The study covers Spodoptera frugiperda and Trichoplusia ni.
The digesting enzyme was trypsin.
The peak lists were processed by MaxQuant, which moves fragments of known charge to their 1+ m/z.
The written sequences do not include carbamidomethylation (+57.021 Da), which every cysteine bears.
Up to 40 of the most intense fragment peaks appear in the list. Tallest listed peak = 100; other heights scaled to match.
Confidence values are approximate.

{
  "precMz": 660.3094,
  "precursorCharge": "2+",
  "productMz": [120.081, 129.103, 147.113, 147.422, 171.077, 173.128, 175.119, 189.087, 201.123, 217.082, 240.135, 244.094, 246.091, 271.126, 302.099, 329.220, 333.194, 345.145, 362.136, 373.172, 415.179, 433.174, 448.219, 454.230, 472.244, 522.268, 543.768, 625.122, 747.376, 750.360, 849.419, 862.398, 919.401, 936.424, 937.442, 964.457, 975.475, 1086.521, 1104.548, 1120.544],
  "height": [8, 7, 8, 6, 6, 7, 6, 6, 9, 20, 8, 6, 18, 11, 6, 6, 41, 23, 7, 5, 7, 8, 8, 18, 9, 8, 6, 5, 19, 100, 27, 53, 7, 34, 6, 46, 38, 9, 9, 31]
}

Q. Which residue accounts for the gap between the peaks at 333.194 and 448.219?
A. The difference is 115.025, which corresponds to aspartate (D), residue mass 115.027.

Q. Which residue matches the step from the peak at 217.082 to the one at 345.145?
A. The two peaks differ by 128.063; this matches glutamine (Q), residue mass 128.059.

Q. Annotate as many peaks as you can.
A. y_1 +K (147.113) | y_2 +W (333.194) | y_3 +D (448.219) | y_6 +GEI (747.376) | y_7 +D (862.398) | y_8 +L (975.475) | b_2 +TD (217.082) | b_3 +Q (345.145) | y_1-H2O (129.103) | y_9-NH3 (1086.521) | y_9-NH3++ (543.768) | a_2 (189.087) | DGE internal (302.099)

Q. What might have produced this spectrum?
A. TDQLDGEIDWK
P(correct): 99%
Alternatives: none in contention

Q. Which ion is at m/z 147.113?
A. The peak at m/z 147.113 belongs to y_1, i.e. the last residue (K), charge 1+.

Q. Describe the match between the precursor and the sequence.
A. The deviation from the calculated m/z of 660.3093 is +0.1 ppm.

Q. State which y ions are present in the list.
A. y1, y2, y3, y6, y7 and y8.